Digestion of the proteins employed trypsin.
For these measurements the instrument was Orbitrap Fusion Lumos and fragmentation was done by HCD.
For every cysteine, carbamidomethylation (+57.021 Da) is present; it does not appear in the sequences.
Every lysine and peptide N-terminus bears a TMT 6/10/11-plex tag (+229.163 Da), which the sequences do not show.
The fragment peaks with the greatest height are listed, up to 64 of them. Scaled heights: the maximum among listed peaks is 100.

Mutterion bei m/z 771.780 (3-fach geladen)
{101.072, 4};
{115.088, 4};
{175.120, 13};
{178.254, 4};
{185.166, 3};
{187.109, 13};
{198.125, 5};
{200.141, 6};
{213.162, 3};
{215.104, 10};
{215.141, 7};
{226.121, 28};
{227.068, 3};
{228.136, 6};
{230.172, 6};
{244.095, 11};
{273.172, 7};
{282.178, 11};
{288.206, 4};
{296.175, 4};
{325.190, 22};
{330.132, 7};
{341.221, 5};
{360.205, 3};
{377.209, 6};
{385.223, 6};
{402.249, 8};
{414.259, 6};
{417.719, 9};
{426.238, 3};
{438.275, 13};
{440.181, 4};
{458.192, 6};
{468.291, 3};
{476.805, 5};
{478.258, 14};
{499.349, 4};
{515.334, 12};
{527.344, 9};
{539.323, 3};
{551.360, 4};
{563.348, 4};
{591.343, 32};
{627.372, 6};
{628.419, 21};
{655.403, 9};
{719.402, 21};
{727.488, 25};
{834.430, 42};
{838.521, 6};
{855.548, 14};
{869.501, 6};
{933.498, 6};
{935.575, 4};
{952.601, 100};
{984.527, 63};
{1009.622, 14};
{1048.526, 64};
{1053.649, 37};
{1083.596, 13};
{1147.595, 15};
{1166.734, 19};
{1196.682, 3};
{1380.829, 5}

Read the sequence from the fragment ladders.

Precursor neutral mass is 2312.318 Da (m/z 771.780, charge state 3+).

y series, read from the C-terminus, beginning at water plus a proton (19.018):
y1 175.120: +156.102 = R
y2 288.206: +113.086 = L/I
y3 402.249: +114.043 = N
y4 515.334: +113.085 = L/I
y5 628.419: +113.085 = L/I
y6 727.488: +99.069 = V
y7 855.548: +128.060 = Q
y8 952.601: +97.053 = P
y9 1053.649: +101.048 = T
y10 1166.734: +113.085 = L/I
y12 1380.829: +214.095 = a gap that could be D + V
Subtract the last y ion from the whole peptide (MH+): 932.50 = a stretch of undetermined residues

Starting from a proton (1.007), the b series reads from the N-terminus:
b1 377.209: +376.202 = M(+15.99) with the terminal +229.16
b2 478.258: +101.049 = T
b3 591.343: +113.085 = L/I
b4 719.402: +128.059 = Q
b5 834.430: +115.028 = D
b6 933.498: +99.068 = V
b7 1048.526: +115.028 = D
b8 1147.595: +99.069 = V

Record: peptide M(ox)TIQDVDVITPQVLINIR, matched; mass 2312.298 Da, calculated. The masses do not tell L from I, so that choice is not read from the ladders.

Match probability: 99%
Peak labels:
mz,ion
952.601,y8
1048.526,b7
984.527,b7-CH4SO
834.430,b5
1053.649,y9
591.343,b3
226.121,internal-PQ
727.488,y6
325.190,internal-PQV
628.419,y5
719.402,b4
1166.734,y10
1147.595,b8
855.548,y7
478.258,b2
187.109,internal-DV-CO
175.120,y1
1083.596,b8-CH4SO
438.275,internal-PQVL
515.334,y4
244.095,internal-QD
215.104,internal-DV
655.403,b4-CH4SO
527.344,b3-CH4SO
402.249,y3
215.141,internal-TI
330.132,internal-DVD
230.172,intact tag
933.498,b6
838.521,y7-NH3
414.259,b2-CH4SO
377.209,b1
228.136,internal-QV
458.192,internal-QDVD
200.141,internal-QV-CO
385.223,y3-NH3
869.501,b6-CH4SO
476.805,y8 2+
341.221,internal-QVL
1380.829,y12
198.125,internal-PQ-CO
935.575,y8-NH3
563.348,a3
288.206,y2
551.360,internal-PQVLI
101.072,immonium Q
426.238,internal-TPQV
185.166,internal-VI-CO
1196.682,b9-CH4SO
213.162,internal-VI
468.291,y8-NH3 2+